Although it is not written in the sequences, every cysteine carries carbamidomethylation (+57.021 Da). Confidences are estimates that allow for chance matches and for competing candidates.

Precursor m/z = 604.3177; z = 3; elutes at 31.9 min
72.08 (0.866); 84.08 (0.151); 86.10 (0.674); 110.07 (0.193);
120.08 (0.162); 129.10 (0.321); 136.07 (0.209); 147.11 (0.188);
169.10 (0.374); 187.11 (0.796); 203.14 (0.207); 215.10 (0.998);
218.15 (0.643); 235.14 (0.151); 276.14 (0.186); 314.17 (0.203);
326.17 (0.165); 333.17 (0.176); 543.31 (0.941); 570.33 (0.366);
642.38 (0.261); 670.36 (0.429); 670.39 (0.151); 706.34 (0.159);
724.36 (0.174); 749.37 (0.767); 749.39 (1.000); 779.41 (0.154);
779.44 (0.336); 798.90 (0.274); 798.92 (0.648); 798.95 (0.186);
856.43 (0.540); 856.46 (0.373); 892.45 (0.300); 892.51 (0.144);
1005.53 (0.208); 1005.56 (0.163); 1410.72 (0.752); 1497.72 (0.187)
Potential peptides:
  VDVSASCSLLHVPLDAK, probability 0.99
Formula: C78H131N21O26S
Monoisotopic mass: 1809.9295 Da
Share of listed intensity explained: 66%
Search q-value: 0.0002
Source protein: 5-methyltetrahydropteroyltriglutamate--homocysteine methyltransferase (metE, A0ABN8VG45)
Neutral mass: 1809.931 Da
Assigned peaks: imm(V) at 72.08, imm(K-NH3) at 84.08, imm(L/I) at 86.10, imm(H) at 110.07, y1 at 147.11, a2 at 187.11, b2 at 215.10, y2 at 218.15, b3 at 314.17, internal PLD at 326.17, y3 at 333.17, y5 at 543.31, y6 at 642.38, y12++ at 670.36, y14++ at 749.39, y7 at 779.44, y15++ at 798.92, y16++ at 856.43, y13 at 1410.72

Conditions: Sample: Streptomyces globisporus. The sample: material: mycelium; setting: rhizosphere isolate of wild medicinal plants; medium: ISP-4 broth; time: 3 days growth; extract: intracellular proteins, tryptic digest. The digestion used trypsin. Which instrument? TripleTOF 5600.